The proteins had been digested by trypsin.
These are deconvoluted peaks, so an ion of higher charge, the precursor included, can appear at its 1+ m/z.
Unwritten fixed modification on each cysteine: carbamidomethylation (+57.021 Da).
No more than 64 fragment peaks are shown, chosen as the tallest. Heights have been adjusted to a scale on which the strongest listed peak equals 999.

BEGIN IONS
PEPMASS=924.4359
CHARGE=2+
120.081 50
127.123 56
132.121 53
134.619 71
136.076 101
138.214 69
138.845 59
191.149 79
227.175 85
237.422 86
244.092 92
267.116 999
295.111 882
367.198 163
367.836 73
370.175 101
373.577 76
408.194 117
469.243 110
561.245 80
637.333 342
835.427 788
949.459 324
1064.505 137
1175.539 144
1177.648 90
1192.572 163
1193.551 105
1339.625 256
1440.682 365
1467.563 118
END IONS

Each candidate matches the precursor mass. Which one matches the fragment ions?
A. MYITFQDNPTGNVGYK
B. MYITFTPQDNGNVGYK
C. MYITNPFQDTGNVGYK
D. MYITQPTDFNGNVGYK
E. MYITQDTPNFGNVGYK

It's A: MYITFQDNPTGNVGYK.

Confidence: almost certain
Peak labels: immonium F at 120.081; immonium Y at 136.076; int. QD at 244.092; a2 at 267.116; b2 at 295.111; y3 at 367.198; int. NPTG at 370.175; b3 at 408.194; int. PTGNV at 469.243; y6 at 637.333; y8 at 835.427; y9 at 949.459; y10 at 1064.505; y11-NH3 at 1175.539; y11 at 1192.572; b10-H2O at 1193.551; y12 at 1339.625; y13 at 1440.682